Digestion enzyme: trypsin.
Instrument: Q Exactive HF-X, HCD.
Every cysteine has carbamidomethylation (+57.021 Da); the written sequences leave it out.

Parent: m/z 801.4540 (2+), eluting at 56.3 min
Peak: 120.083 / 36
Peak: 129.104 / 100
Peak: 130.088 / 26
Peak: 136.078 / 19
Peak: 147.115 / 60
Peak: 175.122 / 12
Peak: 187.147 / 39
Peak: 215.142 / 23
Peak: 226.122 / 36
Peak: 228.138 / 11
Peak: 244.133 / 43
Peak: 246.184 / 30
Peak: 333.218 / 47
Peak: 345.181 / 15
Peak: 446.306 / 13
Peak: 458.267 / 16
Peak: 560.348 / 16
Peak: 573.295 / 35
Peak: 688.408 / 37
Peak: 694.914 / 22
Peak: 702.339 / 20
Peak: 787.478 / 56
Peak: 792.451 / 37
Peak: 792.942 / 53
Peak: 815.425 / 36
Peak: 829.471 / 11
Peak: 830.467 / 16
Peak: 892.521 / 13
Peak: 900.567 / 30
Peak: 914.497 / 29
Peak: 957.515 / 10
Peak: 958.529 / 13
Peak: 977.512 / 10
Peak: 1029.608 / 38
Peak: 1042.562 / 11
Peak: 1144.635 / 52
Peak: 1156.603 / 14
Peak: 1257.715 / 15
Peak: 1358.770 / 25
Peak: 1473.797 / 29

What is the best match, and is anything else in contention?
KDTLN[Deamidated]EIVQNLSVK - 99%

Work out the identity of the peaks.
{"147.115": "y1", "246.184": "y2", "333.218": "y3", "446.306": "y4", "560.348": "y5", "688.408": "y6", "787.478": "y7", "900.567": "y8", "1029.608": "y9", "1144.635": "y10", "1257.715": "y11", "1358.770": "y12", "1473.797": "y13", "244.133": "b2", "345.181": "b3", "458.267": "b4", "573.295": "b5", "702.339": "b6", "815.425": "b7", "914.497": "b8", "1042.562": "b9", "1156.603": "b10", "129.104": "y1-18", "130.088": "y1-17", "226.122": "b2-18", "792.451": "p-18^2+", "792.942": "p-17^2+", "187.147": "int TL-28", "215.142": "int TL", "228.138": "int VQ"}

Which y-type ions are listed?
y1, y2, y3, y4, y5, y6, y7, y8, y9, y10, y11, y12 and y13.